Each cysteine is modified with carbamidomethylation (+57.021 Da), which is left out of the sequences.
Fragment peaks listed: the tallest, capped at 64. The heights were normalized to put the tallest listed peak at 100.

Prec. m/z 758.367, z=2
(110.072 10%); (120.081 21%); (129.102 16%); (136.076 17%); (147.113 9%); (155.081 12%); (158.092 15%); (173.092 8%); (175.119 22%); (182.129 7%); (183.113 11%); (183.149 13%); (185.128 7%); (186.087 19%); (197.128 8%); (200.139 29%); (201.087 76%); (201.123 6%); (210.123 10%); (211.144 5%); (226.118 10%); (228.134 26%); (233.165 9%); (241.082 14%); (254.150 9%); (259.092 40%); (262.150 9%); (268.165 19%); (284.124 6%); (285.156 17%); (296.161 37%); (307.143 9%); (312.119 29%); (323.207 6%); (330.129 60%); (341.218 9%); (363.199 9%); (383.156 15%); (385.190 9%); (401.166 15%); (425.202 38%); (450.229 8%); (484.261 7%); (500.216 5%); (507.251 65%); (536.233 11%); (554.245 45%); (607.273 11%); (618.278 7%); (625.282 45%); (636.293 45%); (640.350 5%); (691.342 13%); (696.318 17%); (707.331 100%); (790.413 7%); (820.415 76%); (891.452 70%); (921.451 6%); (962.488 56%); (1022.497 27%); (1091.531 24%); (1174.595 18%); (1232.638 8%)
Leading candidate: [Gln->pyro-Glu]-QLAEEAALAEGSTSR
Probability: 99%
Molecular formula: C62H102N18O26
Calculated mass: 1514.7213 Da
Backbone bonds with an ion: 12 of 14
Observed mass: 1514.719 Da
Peak identities:
m/z 158.09: y1-NH3
m/z 173.09: int. AE-CO
m/z 175.12: y1
m/z 185.13: int. LA
m/z 197.13: a2
m/z 201.09: int. AE
m/z 241.08: int. EE-H2O
m/z 259.09: int. EE
m/z 262.15: y2
m/z 268.17: a3
m/z 296.16: b3
m/z 312.12: int. AEE-H2O
m/z 330.13: int. AEE
m/z 363.20: y3
m/z 401.17: int. AEEA
m/z 425.20: b4
m/z 450.23: y4
m/z 507.25: y5
m/z 536.23: b5-H2O
m/z 554.25: b5
m/z 607.27: b6-H2O
m/z 618.28: y6-H2O
m/z 625.28: b6
m/z 636.29: y6
m/z 696.32: b7
m/z 707.33: y7
m/z 820.42: y8
m/z 891.45: y9
m/z 962.49: y10
m/z 1091.53: y11

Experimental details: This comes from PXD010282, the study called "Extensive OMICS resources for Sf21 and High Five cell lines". Organisms in this study: Spodoptera frugiperda and Trichoplusia ni. Experimental condition: strain: Sf21; material: cells; extract: tryptic peptides, high pH reversed-phase prefractionated; method: MaxQuant Andromeda peak list, HCD FTMS. For digestion, trypsin was used. Charge deconvolution was applied to those fragments whose charge was readable.